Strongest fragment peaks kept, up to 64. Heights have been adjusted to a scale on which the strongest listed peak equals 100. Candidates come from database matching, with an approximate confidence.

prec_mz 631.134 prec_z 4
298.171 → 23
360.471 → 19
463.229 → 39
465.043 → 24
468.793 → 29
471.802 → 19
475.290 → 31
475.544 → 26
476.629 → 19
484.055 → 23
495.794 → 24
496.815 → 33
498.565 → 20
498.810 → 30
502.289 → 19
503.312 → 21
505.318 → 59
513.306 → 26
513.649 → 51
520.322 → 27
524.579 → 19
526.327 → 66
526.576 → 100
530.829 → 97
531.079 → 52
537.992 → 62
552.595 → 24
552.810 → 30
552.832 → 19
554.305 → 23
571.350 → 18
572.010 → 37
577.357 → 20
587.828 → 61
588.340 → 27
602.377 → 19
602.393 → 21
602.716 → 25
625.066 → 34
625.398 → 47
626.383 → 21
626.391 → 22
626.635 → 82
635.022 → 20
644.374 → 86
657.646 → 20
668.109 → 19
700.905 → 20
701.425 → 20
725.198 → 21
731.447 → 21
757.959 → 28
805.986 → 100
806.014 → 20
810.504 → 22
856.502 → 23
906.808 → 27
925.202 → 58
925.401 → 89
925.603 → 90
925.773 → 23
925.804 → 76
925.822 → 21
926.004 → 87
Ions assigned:
463.229: y(4)
587.828: y(11)++
644.374: y(12)++
700.905: y(13)++
805.986: y(15)++
856.502: y(16)++
571.350: y(16)+++
810.504: b(8)
495.794: b(10)-H2O++
552.832: b(11)-NH3++
626.635: prec-H2O++++
Best hit: LAKPLSSLTPLIIAAKEAIKNSSR (0.90)
Modifications: none
Theoretical neutral mass: 2520.5003 Da
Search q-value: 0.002
Protein: Serine/threonine-protein kinase PAK 3 (Pak3, Q61036)
Position in protein: 536-559
Taxon: Mus musculus
Neutral mass: 2520.507 Da

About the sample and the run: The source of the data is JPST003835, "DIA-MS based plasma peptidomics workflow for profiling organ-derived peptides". The sample derives from Mus musculus. Sample details: material: hippocampus; extract: endogenous peptide extract. The peptides were not produced by a protease digestion step. The experiment used timsTOF HT as its mass spectrometer.